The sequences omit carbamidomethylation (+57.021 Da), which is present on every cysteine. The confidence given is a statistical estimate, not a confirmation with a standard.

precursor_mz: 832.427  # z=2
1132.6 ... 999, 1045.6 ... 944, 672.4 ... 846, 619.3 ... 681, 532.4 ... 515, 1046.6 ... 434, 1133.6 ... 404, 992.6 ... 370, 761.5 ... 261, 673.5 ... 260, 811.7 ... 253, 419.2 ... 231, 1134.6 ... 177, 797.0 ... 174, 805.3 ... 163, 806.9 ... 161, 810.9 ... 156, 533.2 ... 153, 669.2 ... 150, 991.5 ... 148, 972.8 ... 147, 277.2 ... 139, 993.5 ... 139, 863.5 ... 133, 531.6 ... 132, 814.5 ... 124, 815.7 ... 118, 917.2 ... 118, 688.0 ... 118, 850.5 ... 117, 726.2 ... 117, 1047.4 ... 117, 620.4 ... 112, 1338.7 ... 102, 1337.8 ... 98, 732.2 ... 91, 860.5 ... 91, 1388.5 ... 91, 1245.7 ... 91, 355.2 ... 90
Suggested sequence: [Carbamyl]-VFEISPFEPWITR - very likely, 90%
Theoretical neutral mass: 1662.8406 Da; Cleavages seen: 7 of 12; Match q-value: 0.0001; Protein match: NADH dehydrogenase [ubiquinone] 1 alpha subcomplex subunit 9, mitochondrial (NDUFA9, Q16795); Observed mass: 1662.839 Da
Peaks accounted for: b3+ = 419.2, b4+ = 532.4, b4+ 13C = 533.2, b5+ = 619.3, b5+ 13C = 620.4, y5+ = 672.4, y5+ 13C = 673.5, y11++ = 688.0, y12++ = 761.5, b7+ = 863.5, b8+ = 992.6, b8+ 13C = 993.5, y8+ = 1045.6, y8+ 13C = 1046.6, y9+ = 1132.6, y9+ 13C = 1133.6, y10+ = 1245.7

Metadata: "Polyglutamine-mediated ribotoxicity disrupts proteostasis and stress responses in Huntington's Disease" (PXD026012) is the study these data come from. Organisms in this study: Homo sapiens and Mus musculus. Proteins were subjected to digestion with trypsin. Fragment masses are of low resolution, good to about 0.5 m/z.